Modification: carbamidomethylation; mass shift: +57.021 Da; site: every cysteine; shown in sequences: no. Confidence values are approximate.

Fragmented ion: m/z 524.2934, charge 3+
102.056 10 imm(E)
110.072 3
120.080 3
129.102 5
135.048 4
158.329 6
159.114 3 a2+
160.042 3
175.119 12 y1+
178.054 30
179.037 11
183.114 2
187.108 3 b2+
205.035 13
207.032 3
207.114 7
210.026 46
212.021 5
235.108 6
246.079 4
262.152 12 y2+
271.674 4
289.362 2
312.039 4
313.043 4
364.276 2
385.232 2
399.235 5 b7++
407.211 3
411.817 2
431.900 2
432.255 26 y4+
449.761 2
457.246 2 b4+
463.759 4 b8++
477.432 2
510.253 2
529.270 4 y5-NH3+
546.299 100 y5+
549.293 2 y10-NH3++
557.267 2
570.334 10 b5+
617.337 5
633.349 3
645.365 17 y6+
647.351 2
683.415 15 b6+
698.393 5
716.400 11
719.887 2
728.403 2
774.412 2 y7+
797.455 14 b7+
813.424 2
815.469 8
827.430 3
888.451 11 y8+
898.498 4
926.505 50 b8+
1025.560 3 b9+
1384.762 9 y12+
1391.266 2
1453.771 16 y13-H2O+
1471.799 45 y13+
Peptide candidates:
1. VSNRIINEVNGISR (confidence 99%)
Chemical formula: C65H115N23O22 | Theoretical neutral mass: 1569.8587 Da | Mass error: -0.2 ppm | Bond coverage: 11 of 13 | Taxon: Escherichia coli | Observed mass: 1569.858 Da | Order not fixed by the main ion series: N3-R4, G11-I12

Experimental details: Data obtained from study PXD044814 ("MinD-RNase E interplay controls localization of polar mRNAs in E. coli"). Organism: Escherichia coli. Minicells purified and lysed; anti-GFP pull-down of MS2-GFP-bound mRNA-protein complexes; on-bead trypsin digestion, C18 stage tips; nano-UPLC (Easy-nLC1000) 240-min gradient on Q Exactive Plus, HCD; MaxQuant/Perseus analysis. Conditions of this sample: strain: chi1488 (minicell-producing); material: minicells (cell poles); extract: anti-GFP pull-down of MS2-GFP-bound RNA, on-bead tryptic digest. Proteins were proteolysed with trypsin. Source instrument: Q Exactive Plus. Peaks come from MaxQuant's processed lists, in which most multiply charged fragments are given as 1+.